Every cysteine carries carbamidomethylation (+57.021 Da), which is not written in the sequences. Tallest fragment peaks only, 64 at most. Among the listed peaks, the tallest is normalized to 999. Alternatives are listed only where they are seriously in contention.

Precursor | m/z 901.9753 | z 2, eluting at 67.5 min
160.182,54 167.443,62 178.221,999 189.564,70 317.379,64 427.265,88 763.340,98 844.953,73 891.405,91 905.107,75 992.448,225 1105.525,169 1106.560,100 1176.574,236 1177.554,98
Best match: IGLTK[GG]ALTQMEEAQR
Estimated probability: 90%
Alternative assignments: nothing close
Mods: a diglycine remnant of ubiquitin on K5 | Chemical formula: C75H131N23O26S | Calculated monoisotopic mass: 1801.9356 Da | Mass error: +0.2 ppm | Share of listed intensity explained: 36% | Backbone bonds with an ion: 5 of 14 | Neutral mass: 1801.936 Da
Matched peaks: 763.34 y6 | 891.41 y7 | 992.45 y8 | 1105.53 y9 | 1176.57 y10 | 427.27 K[GG]AL internal

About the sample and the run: The sample comes from Homo sapiens. Sample conditions: strain: HEK293T; material: cells; genotype: mysterin RING finger mutant (H4014N) overexpression; extract: K-ε-GG ubiquitin remnant peptide enrichment. Proteolysis was carried out with trypsin. Instrument: Orbitrap Fusion Lumos, HCD.